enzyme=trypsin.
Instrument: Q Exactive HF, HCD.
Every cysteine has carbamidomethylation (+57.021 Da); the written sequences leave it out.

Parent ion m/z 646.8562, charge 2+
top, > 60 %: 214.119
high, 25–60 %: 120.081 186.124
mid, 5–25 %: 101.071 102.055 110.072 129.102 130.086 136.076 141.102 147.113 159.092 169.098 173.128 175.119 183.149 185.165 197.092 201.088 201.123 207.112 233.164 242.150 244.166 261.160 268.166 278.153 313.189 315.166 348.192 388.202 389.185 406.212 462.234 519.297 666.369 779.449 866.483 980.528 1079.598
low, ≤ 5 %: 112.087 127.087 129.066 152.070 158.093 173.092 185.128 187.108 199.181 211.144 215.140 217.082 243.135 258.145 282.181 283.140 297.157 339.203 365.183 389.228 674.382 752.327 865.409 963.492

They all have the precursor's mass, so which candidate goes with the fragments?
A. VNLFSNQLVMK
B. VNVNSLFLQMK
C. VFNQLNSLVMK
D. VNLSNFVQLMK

Candidate B: VNVNSLFLQMK.

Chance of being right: 99%
Ions assigned: 101.071 Imm-Q, 120.081 Imm-F, 129.102 y1-H2O+, 130.086 y1-NH3+, 147.113 y1+, 173.128 int. SL-CO, 186.124 a2+, 197.092 b2-NH3+, 201.123 int. SL, 214.119 b2+, 233.164 int. LF-CO, 242.150 int. LQ, 261.160 int. LF, 278.153 y2+, 297.157 int. NSL-H2O, 313.189 b3+, 315.166 int. NSL, 348.192 int. SLF, 388.202 y3-H2O+, 389.185 y3-NH3+, 406.212 y3+, 462.234 int. NSLF, 519.297 y4+, 666.369 y5+, 779.449 y6+, 866.483 y7+, 963.492 y8-NH3+, 980.528 y8+, 1079.598 y9+